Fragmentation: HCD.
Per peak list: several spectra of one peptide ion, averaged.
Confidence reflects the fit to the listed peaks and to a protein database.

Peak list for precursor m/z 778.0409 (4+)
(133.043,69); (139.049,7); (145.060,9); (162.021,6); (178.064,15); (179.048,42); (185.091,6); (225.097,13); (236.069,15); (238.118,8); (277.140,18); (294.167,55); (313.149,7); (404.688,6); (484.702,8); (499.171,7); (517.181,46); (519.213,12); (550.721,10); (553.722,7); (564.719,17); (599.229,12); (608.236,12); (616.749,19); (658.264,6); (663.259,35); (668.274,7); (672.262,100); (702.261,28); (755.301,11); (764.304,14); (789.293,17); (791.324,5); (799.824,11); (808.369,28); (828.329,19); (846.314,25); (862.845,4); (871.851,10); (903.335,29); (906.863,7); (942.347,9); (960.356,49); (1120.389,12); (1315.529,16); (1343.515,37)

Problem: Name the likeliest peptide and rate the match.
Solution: HRPQSSDC(cam)C(cam)SQPSAGSSC(cam)C(cam)GGGSGQHSGGC(cam) 0.99

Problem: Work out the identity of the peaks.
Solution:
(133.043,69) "imm C(cam)"; (139.049,7) "n/a"; (145.060,9) "int. GS"; (162.021,6) "n/a"; (178.064,15) "n/a"; (179.048,42) "y1"; (185.091,6) "int. PS"; (225.097,13) "int. HS"; (236.069,15) "y2"; (238.118,8) "n/a"; (277.140,18) "b2-NH3"; (294.167,55) "b2"; (313.149,7) "int. PQS"; (404.688,6) "b7(2+)"; (484.702,8) "b8(2+)"; (499.171,7) "y5-H2O"; (517.181,46) "y5"; (519.213,12) "n/a"; (550.721,10) "n/a"; (553.722,7) "n/a"; (564.719,17) "b9(2+)"; (599.229,12) "b10-H2O(2+)"; (608.236,12) "b10(2+)"; (616.749,19) "n/a"; (658.264,6) "n/a"; (663.259,35) "b11-H2O(2+)"; (668.274,7) "n/a"; (672.262,100) "b11(2+)"; (702.261,28) "y7"; (755.301,11) "n/a"; (764.304,14) "b13(2+)"; (789.293,17) "y8"; (791.324,5) "n/a"; (799.824,11) "b14(2+)"; (808.369,28) "b7"; (828.329,19) "b15(2+)"; (846.314,25) "y9"; (862.845,4) "b16-H2O(2+)"; (871.851,10) "b16(2+)"; (903.335,29) "y10"; (906.863,7) "n/a"; (942.347,9) "y11-H2O"; (960.356,49) "y11"; (1120.389,12) "y12"; (1315.529,16) "a11"; (1343.515,37) "b11"

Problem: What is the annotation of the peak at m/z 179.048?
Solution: The peak at m/z 179.048 is the ion y1, which here means the last residue (C), charge 1+.

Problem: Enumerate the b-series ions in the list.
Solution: b2, b7, b8, b9, b10, b11, b13, b14, b15 and b16.

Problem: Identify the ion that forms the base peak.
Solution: It is b11(2+) at m/z 672.262: the first 11 residues (HRPQSSDCCSQ), charge 2+.